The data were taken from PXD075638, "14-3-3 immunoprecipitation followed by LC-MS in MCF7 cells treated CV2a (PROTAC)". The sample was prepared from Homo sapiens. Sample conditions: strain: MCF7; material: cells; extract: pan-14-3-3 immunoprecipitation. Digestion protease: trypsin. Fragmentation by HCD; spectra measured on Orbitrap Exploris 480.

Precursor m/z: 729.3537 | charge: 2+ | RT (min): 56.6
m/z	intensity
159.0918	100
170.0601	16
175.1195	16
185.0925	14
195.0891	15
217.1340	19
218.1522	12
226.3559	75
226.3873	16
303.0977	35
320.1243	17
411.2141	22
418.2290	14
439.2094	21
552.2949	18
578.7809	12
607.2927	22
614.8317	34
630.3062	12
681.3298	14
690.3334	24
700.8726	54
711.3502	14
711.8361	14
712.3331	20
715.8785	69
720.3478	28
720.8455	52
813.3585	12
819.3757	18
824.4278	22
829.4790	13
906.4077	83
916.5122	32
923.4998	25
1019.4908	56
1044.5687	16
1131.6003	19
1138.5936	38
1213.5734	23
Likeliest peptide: PFGHLSEGFSHSR
Conf.: confident, 99%
PTMs: none
Matched intensity: 32%
Taxon: Homo sapiens
Neutral mass: 1456.693 Da
Peak labels: 175.12: y1, 217.13: a2, 411.21: a4, 439.21: b4, 552.29: b5, 578.78: y10++, 607.29: y11++, 690.33: y6, 720.35: p-H2O++, 819.38: y7, 906.41: y8, 1019.49: y9, 1213.57: y11